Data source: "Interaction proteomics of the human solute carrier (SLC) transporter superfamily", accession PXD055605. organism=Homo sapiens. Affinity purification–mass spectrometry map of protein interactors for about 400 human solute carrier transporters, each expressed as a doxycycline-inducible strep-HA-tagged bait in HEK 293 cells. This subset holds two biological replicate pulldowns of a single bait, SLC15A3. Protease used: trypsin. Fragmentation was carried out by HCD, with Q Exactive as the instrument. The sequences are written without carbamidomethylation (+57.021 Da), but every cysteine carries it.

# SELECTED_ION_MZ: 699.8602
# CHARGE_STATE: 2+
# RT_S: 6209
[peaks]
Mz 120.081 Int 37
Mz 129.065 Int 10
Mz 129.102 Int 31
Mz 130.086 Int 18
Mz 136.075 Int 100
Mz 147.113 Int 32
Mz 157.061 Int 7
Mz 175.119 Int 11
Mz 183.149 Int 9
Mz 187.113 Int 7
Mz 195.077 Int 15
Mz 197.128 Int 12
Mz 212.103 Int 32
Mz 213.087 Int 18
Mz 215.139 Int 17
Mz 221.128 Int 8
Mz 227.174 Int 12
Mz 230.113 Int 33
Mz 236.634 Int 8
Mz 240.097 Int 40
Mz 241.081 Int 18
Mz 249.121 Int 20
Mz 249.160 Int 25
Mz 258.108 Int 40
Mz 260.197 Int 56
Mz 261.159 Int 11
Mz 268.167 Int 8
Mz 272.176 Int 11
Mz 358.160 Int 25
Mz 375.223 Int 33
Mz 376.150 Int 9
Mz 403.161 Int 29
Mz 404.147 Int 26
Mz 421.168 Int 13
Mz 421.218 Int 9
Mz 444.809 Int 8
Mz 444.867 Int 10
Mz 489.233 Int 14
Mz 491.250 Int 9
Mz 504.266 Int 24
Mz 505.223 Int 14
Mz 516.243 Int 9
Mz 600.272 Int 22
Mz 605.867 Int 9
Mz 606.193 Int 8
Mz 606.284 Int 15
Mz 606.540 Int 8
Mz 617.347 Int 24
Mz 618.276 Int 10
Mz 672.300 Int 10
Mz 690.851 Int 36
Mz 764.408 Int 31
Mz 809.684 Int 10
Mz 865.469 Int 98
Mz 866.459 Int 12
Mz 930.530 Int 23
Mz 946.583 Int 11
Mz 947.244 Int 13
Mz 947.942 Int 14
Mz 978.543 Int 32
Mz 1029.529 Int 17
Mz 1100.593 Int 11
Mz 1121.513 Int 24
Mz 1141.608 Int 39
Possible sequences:
1. QEYITFLEDLK (prob. 0.99)
Elemental formula: C65H99N13O21
Bond coverage: 9 of 10
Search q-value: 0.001
Protein: Complement component 1 Q subcomponent-binding protein, mitochondrial (C1QBP, Q07021)
Organism: Homo sapiens
Observed mass: 1397.706 Da
Termini: one end was not made by the enzyme
Annotation:
120.081: Imm-F
129.102: y(1)-H2O
130.086: y(1)-NH3
136.075: Imm-Y
147.113: y(1)
197.128: int(IT-H2O)
215.139: int(IT)
221.128: int(TF-CO)
230.113: a(2)
240.097: b(2)-H2O
241.081: b(2)-NH3
249.121: int(TF)
258.108: b(2)
260.197: y(2)
261.159: int(FL)
358.160: int(LED)
375.223: y(3)
403.161: b(3)-H2O
404.147: b(3)-NH3
421.168: b(3)
491.250: int(TFLE)
504.266: y(4)
516.243: b(4)-H2O
617.347: y(5)
618.276: b(5)-NH3
690.851: prec-H2O++
764.408: y(6)
865.469: y(7)
978.543: y(8)
1121.513: b(9)-H2O
1141.608: y(9)